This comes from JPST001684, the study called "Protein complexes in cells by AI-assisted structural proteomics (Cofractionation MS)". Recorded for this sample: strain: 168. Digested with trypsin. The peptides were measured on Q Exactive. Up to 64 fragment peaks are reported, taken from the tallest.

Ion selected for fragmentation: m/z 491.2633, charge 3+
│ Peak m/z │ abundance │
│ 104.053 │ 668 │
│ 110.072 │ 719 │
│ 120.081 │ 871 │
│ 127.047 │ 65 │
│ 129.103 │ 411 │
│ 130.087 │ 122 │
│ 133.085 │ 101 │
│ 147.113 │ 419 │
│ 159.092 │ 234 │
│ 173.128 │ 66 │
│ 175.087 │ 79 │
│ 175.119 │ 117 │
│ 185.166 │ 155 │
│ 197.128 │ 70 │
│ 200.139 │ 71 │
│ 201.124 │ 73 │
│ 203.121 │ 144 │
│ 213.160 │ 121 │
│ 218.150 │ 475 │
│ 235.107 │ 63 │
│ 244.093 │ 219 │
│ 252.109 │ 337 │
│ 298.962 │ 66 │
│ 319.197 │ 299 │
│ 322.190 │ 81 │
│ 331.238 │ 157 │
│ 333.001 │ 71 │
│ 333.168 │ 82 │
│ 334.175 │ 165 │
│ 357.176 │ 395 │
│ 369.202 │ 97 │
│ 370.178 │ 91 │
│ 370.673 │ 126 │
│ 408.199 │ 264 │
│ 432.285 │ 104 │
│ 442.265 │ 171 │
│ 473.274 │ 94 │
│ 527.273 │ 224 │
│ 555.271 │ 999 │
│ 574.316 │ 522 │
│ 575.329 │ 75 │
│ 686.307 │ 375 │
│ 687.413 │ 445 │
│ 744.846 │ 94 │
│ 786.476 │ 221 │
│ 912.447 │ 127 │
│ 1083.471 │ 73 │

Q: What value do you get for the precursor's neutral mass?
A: A neutral mass of 1470.768 Da follows from (m/z − 1.00728) × 3.

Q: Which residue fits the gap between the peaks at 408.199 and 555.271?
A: Observed 147.072, residue mass 147.068, matched to phenylalanine (F).

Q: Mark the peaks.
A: 147.113 -> y1; 218.150 -> y2; 331.238 -> y3; 574.316 -> y5; 687.413 -> y6; 786.476 -> y7; 252.109 -> b2; 408.199 -> b4; 555.271 -> b5; 686.307 -> b6; 129.103 -> y1-H2O; 130.087 -> y1-NH3; 200.139 -> y2-H2O; 201.124 -> y2-NH3; 442.265 -> y4-NH3; 333.168 -> b3-H2O; 527.273 -> a5; 185.166 -> VI-CO internal; 213.160 -> VI internal; 244.093 -> DQ internal; 357.176 -> IDQ internal; 104.053 -> Imm-M; 110.072 -> Imm-H; 120.081 -> Imm-F

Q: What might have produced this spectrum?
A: HNVGFMVIDQLAK [firm]

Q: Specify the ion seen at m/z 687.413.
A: The peak at m/z 687.413 is the ion y6, which here means the last 6 residues (IDQLAK), charge 1+.

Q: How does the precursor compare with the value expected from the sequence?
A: Referenced to the computed m/z of 491.2624, the error is +1.9 ppm.